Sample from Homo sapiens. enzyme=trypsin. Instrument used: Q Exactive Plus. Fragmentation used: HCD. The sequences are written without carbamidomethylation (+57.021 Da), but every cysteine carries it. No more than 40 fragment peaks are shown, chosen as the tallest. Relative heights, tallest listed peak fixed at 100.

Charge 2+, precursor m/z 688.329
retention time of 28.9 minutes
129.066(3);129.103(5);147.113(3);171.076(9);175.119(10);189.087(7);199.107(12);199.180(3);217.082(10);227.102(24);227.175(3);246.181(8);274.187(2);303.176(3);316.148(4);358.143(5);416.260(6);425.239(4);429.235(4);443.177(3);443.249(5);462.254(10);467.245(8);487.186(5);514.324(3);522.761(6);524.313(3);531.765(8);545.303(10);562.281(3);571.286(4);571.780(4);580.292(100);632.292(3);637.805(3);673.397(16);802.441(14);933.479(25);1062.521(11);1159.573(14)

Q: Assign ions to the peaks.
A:
- 175.119: y1 +R
- 303.176: y2 +Q
- 416.260: y3 +L
- 545.303: y4 +E
- 673.397: y5 +K
- 802.441: y6 +E
- 933.479: y7 +M
- 467.245: y7++
- 1062.521: y8 +E
- 531.765: y8++
- 1159.573: y9 +P
- 580.292: y9++
- 637.805: y10++ +D
- 217.082: b2 +TD
- 443.177: b4 +PE
- 522.761: y8-H2O++
- 571.286: y9-H2O++
- 571.780: y9-NH3++
- 189.087: a2
- 199.107: PE-CO internal
- 227.102: PE internal
- 358.143: PEM internal
- 487.186: PEME internal

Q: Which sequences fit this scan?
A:
- TDPEMEKELQR | 0.99

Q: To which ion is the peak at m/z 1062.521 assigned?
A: The peak at m/z 1062.521 belongs to y8, i.e. the last 8 residues (EMEKELQR), charge 1+.

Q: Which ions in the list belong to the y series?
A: y1, y2, y3, y4, y5, y6, y7, y8, y9 and y10.